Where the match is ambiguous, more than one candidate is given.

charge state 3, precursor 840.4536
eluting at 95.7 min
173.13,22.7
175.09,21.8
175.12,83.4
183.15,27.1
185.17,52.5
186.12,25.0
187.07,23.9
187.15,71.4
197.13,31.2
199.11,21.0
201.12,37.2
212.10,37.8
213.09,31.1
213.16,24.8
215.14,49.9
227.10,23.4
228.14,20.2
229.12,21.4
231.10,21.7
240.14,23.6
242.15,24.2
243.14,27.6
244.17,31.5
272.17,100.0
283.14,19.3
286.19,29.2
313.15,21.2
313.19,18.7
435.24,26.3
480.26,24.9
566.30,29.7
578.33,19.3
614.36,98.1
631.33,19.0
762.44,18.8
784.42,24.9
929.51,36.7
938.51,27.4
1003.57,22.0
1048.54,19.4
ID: LQGHVNINTATEAQLAMLPGIGE(me)K
Certainty: 0.35
Not ruled out: none
Neutral mass: 2518.339 Da
Ions assigned:
173.13,22.7 = n/a
175.09,21.8 = n/a
175.12,83.4 = n/a
183.15,27.1 = n/a
185.17,52.5 = n/a
186.12,25.0 = n/a
187.07,23.9 = n/a
187.15,71.4 = n/a
197.13,31.2 = n/a
199.11,21.0 = n/a
201.12,37.2 = n/a
212.10,37.8 = n/a
213.09,31.1 = n/a
213.16,24.8 = n/a
215.14,49.9 = n/a
227.10,23.4 = n/a
228.14,20.2 = internal-GIG
229.12,21.4 = n/a
231.10,21.7 = n/a
240.14,23.6 = n/a
242.15,24.2 = b2
243.14,27.6 = n/a
244.17,31.5 = n/a
272.17,100.0 = n/a
283.14,19.3 = n/a
286.19,29.2 = n/a
313.15,21.2 = n/a
313.19,18.7 = internal-AQL
435.24,26.3 = n/a
480.26,24.9 = b9-H2O^2
566.30,29.7 = b11-H2O^2
578.33,19.3 = n/a
614.36,98.1 = y6
631.33,19.0 = b6-H2O
762.44,18.8 = b7
784.42,24.9 = n/a
929.51,36.7 = y9
938.51,27.4 = n/a
1003.57,22.0 = n/a
1048.54,19.4 = b10

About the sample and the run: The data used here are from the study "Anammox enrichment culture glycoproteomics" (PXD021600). Organisms in this study: Candidatus Kuenenia stuttgartensis and Candidatus Brocadia sapporoensis. Recorded for this sample: material: enrichment culture biomass. Proteolysis was carried out with trypsin. These are HCD spectra acquired on Q Exactive.